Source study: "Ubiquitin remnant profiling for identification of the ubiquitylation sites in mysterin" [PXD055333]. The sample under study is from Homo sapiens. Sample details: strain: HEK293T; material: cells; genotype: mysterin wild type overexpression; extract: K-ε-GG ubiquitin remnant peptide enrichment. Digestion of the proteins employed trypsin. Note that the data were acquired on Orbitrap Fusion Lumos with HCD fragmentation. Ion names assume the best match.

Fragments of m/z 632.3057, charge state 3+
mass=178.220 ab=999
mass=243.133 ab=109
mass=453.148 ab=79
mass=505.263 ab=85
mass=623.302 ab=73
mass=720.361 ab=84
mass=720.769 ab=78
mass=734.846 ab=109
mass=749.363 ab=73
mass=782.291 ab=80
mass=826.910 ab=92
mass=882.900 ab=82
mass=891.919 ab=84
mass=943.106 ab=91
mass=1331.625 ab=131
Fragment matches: 243.133: b2, 720.361: y5, 734.846: y11^2+, 882.900: y14-NH3^2+, 1331.625: y10
Possible sequences: {"IESPHPVDWNDTK[+114.0429]SR": 0.90}
PTMs: a diglycine remnant of ubiquitin on K13; Formula: C81H123N25O28; Monoisotopic mass: 1893.8969 Da; Precursor error: -0.9 ppm; Matched intensity: 23%; Bond coverage: 4 of 14; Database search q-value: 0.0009; Protein match: ATP-dependent DNA/RNA helicase DHX36 (DHX36, Q9H2U1); Measured neutral mass: 1893.895 Da